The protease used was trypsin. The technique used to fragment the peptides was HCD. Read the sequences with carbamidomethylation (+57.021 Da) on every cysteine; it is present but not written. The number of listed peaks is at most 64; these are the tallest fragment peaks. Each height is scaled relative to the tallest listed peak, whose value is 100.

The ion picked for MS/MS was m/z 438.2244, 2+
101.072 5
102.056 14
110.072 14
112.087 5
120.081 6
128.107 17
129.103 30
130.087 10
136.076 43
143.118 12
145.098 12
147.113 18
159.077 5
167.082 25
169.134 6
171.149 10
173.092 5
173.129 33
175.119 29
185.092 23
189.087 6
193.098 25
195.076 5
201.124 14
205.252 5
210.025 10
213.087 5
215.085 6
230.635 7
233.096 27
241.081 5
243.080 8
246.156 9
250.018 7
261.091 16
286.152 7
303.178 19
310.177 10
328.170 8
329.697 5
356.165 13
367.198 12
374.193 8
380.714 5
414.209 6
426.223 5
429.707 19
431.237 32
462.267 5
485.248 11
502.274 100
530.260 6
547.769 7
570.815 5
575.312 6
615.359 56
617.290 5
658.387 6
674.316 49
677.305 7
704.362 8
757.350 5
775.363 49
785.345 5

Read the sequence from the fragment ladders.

Precursor m/z 438.2244, charge 2+, neutral mass 874.434 Da.

y series from the C-terminal end, starting value H2O + H+ (19.018):
y1 175.119: +156.101 = R
y2 303.178: +128.059 = Q
y3 431.237: +128.059 = Q
y4 502.274: +71.037 = A
y5 615.359: +113.085 = L/I
Intact peptide (MH+) less the final y ion: 260.08 = a gap that may be E + M (this step gives no order)

From these steps alone: (260.08 Da)LAQQR. I and L are not distinguished.

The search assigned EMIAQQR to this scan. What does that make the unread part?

EM accounts for the 260.08 gap (calc. 260.083).
Peptide mass: 874.433 Da (calculated).

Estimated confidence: confident
Fragment assignments:
101.072,immonium Q
102.056,a1
112.087,immonium R-NH3
175.119,y1
233.096,a2
243.080,b2-H2O
261.091,b2
286.152,y2-NH3
303.178,y2
356.165,b3-H2O
414.209,y3-NH3
429.707,p-NH3(2+)
431.237,y3
485.248,y4-NH3
502.274,y4
615.359,y5